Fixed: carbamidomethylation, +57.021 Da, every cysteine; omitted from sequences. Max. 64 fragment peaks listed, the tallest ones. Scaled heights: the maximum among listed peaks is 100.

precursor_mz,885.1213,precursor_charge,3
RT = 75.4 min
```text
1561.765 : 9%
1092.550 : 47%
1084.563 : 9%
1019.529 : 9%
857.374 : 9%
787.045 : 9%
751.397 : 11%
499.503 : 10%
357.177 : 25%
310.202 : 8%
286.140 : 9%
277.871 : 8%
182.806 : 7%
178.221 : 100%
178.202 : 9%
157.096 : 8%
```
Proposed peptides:
#1 GVEAIPEGSHIK[GG]DNEQALYELVK (toss-up, 55%)
Peak identities:
* 157.096 = b2+
* 286.140 = b3+
* 357.177 = b4+
* 1092.550 = y18++
* 1561.765 = b14+

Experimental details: This one is from Homo sapiens. Experimental condition: strain: HEK293T; material: cells; genotype: mysterin ATPase mutant (K2426A/K2775A) overexpression; extract: K-ε-GG ubiquitin remnant peptide enrichment. Proteins were digested with trypsin. Peptides were fragmented with HCD and the spectra were recorded on Orbitrap Fusion Lumos.